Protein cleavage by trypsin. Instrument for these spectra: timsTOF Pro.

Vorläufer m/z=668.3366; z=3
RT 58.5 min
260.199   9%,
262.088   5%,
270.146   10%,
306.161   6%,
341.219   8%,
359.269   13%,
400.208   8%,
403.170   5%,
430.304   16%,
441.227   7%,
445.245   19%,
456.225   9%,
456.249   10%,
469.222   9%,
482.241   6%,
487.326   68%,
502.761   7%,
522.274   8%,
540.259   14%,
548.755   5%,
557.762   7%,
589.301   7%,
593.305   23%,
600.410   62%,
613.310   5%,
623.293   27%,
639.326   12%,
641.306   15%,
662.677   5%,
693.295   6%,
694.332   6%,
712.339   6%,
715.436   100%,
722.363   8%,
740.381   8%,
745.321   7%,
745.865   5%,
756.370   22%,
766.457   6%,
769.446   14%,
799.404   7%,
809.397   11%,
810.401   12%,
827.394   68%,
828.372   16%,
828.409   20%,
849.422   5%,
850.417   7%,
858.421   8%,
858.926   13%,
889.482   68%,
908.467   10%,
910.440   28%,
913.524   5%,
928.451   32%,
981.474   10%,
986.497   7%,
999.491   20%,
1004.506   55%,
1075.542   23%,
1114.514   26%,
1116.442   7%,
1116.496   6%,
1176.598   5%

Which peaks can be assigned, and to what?
  260.199 y2 +LK
  359.269 y3 +V
  430.304 y4 +A
  487.326 y5 +G
  600.410 y6 +L
  715.436 y7 +D
  889.482 y8 +C(pam)
  445.245 y8^2
  1004.506 y9 +D
  502.761 y9^2
  1075.542 y10 +A
  1176.598 y11 +T
  858.421 y16^2
  639.326 y18^3 +TV
  522.274 b5
  593.305 b6 +A
  756.370 b7 +Y
  827.394 b8 +A
  928.451 b9 +T
  999.491 b10 +A
  1114.514 b11 +D
  557.762 b11^2
  986.497 y9-H2O
  849.422 y16-H2O^2
  270.146 b3-H2O
  809.397 b8-H2O
  910.440 b9-H2O
  981.474 b10-H2O
  548.755 b11-H2O^2
  693.295 b13-H2O^2
  341.219 internal LGAV
  469.222 internal PHAY
  540.259 internal PHAYA
  641.306 internal PHAYAT
  858.926 y16^2 13C

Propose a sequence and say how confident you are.
STVPHAYATADC(pam)DLGAVLK
P(correct): 99%
Other candidates: none